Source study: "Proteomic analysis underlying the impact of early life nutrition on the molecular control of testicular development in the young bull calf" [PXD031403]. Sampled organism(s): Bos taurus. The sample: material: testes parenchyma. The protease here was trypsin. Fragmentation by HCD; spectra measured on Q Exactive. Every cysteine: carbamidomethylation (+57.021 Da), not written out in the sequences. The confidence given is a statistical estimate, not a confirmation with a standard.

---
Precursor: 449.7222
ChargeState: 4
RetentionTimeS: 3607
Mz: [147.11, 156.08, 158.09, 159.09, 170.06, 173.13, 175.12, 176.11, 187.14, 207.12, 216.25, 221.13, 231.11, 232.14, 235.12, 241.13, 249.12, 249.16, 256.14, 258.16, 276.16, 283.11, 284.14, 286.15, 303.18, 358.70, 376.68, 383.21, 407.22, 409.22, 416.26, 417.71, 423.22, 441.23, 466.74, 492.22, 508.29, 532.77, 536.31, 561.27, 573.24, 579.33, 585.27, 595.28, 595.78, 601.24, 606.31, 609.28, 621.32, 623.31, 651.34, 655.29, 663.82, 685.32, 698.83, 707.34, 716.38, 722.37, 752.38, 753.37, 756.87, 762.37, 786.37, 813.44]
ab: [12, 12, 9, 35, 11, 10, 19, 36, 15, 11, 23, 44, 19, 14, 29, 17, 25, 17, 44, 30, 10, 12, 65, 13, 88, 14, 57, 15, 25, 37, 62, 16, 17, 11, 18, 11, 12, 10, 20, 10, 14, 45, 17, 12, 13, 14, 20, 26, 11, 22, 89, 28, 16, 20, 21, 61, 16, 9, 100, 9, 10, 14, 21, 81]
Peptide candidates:
#1 PWVSDFNHPHYLAGR	high, 99%
Mods: none
Calculated monoisotopic mass: 1794.8590 Da
Explained intensity: 47%
Bond coverage: 12 of 14
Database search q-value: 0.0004
Protein: Cytosolic non-specific dipeptidase (CNDP2, Q3ZC84)
Position in protein: 384-398
Labelled peaks:
mz,ion
158.09,y_1-NH3
159.09,immonium W
175.12,y_1
207.12,internal-HP-CO
232.14,y_2
235.12,internal-HP
256.14,a_2
284.14,b_2
286.15,y_3-NH3
303.18,y_3
358.70,y_6(2+)
383.21,b_3
407.22,y_7(2+)
416.26,y_4
492.22,b_8(2+)
532.77,y_9(2+)
579.33,y_5
585.27,b_5
606.31,y_10(2+)
609.28,b_10(2+)
663.82,y_11(2+)
698.83,y_12-NH3(2+)
707.34,y_12(2+)
716.38,y_6
756.87,y_13(2+)
813.44,y_7